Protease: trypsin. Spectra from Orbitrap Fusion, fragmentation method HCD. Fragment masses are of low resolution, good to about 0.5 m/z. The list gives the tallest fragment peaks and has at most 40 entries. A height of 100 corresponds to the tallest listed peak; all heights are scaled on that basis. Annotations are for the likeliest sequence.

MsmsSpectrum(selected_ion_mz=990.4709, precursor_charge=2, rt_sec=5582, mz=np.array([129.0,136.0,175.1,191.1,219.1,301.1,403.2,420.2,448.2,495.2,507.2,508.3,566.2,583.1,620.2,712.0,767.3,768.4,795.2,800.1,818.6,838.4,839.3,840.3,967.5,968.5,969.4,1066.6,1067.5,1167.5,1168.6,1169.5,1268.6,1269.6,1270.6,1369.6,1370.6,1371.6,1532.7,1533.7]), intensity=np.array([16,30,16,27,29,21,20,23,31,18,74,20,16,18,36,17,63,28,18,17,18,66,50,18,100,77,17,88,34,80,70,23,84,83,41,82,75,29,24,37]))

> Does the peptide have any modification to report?
Modifications to report: none.

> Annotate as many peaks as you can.
y(9)	967.5
y(10)	1066.6
y(12)	1268.6
y(12) isotope	1269.6
y(13)	1369.6
y(11)	1167.5
y(9) isotope	968.5
y(13) isotope	1370.6
y(5)	507.2
y(11) isotope	1168.6
y(8)	838.4
y(7)	767.3
y(6)	620.2
y(10) isotope	1067.5
b(5)	448.2
imm Y	136.0
b(2)	219.1
y(7) isotope	768.4
a(2)	191.1
y(14)	1532.7
y(4)	420.2
y(5) isotope	508.3
y(4)-NH3	403.2
b(8)-H2O	795.2
y(1)	175.1

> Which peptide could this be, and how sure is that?
FAGGDYTTTVEAFISASSR
Confidence: 0.99

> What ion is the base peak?
Peak at m/z 967.5, assigned y(9): the last 9 residues (EAFISASSR), charge 1+.

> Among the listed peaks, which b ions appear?
b2 and b5.